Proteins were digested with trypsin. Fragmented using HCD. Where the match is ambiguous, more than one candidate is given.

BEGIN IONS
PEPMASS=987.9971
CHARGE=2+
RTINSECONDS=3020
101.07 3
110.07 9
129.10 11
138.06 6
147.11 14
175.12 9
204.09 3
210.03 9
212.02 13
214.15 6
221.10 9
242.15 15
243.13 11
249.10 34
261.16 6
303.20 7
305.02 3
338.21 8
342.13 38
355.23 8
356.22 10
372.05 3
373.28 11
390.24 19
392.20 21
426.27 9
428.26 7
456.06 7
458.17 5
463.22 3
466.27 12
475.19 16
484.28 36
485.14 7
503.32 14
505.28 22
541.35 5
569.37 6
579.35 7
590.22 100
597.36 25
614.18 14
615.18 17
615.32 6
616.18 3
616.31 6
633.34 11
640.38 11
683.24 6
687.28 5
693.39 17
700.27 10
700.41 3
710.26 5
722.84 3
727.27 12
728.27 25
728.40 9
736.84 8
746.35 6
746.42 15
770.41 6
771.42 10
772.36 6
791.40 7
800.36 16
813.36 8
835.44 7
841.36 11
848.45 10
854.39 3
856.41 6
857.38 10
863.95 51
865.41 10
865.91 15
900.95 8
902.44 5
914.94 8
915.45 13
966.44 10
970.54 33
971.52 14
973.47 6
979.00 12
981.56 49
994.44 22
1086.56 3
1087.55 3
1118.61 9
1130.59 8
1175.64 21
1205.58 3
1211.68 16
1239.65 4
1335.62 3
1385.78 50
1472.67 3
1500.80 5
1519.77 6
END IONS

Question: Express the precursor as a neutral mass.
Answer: Using (m/z − 1.00728) × 2, the mass is 1973.980 Da.

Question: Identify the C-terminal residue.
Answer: K, that is, lysine.

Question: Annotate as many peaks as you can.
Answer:
- y1, 147.11
- y3, 303.20
- y4, 390.24
- y5, 503.32
- y6, 640.38
- y7, 771.42
- y9, 981.56
- y10, 1118.61
- y11, 1175.64
- y13, 1385.78
- y13++, 693.39
- y14, 1500.80
- y16++, 863.95
- b2, 249.10
- b4, 475.19
- b5, 590.22
- b6, 687.28
- b7, 800.36
- b8, 857.38
- b9, 994.44
- b12, 1335.62
- b13, 1472.67
- b13++, 736.84
- b16++, 865.41
- b17++, 914.94
- y1-H2O, 129.10
- b4-NH3, 458.17
- b16-H2O++, 856.41
- a2, 221.10
- a7, 772.36
- a9, 966.44
- parent-H2O++, 979.00
- int PED, 342.13
- imm Q, 101.07
- imm H, 110.07
- b16++ 13C, 865.91
- b17++ 13C, 915.45

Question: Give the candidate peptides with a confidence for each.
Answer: [Gln->pyro-Glu]-QHPEDPIGHPIMHLSGVK (0.99)

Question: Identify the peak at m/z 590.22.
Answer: The peak at m/z 590.22 is assigned to b5, which represents the first 5 residues (QHPED), charge 1+.

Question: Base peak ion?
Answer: Assignment for m/z 590.22: b5, i.e. the first 5 residues (QHPED), charge 1+.

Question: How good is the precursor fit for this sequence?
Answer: That is an error of +0.7 ppm, since the calculated m/z is 987.9964.

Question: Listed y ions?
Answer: y1, y3, y4, y5, y6, y7, y9, y10, y11, y13, y14 and y16.